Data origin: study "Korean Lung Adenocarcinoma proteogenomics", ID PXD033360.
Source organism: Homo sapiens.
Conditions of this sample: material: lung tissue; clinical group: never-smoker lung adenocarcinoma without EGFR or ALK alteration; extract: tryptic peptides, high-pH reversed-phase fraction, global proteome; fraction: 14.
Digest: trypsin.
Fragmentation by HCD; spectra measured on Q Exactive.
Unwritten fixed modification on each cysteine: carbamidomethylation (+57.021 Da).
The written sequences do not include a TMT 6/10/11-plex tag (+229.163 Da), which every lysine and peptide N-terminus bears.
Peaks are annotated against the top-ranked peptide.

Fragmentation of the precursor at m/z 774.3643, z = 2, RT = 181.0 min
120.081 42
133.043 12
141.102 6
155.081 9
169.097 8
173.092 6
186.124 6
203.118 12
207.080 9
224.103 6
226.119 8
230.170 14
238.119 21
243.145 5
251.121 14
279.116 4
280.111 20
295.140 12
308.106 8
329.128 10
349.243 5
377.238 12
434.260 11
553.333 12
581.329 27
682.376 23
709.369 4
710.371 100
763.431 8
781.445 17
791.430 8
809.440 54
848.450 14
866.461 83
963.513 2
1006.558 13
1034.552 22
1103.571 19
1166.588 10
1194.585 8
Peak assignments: 710.371: b4, 866.461: b6, 809.440: b5, 120.081: F immonium, 581.329: b3, 682.376: a4, 1034.552: b8, 280.111: int(CF-CO), 781.445: a5, 230.170: tag ion, 251.121: int(FM-CO), 848.450: b6-H2O, 1006.558: a8, 133.043: C(cam) immonium, 553.333: a3, 377.238: b1, 434.260: b2, 329.128: int(PAC), 1166.588: a9, 155.081: int(GP), 207.080: y2, 1194.585: b9, 226.119: int(GPA), 169.097: int(PA), 791.430: b5-H2O, 308.106: int(CF), 141.102: int(PA-CO), 349.243: a1, 279.116: int(FM), 963.513: b7
Plausible peptides: {"FGFEVGPACFMG": "99%"}
Formula: C69[13C]4H103N14[15N]O18S2; Precursor error: -0.7 ppm; Intensity explained: 85%; Bond coverage: 10 of 11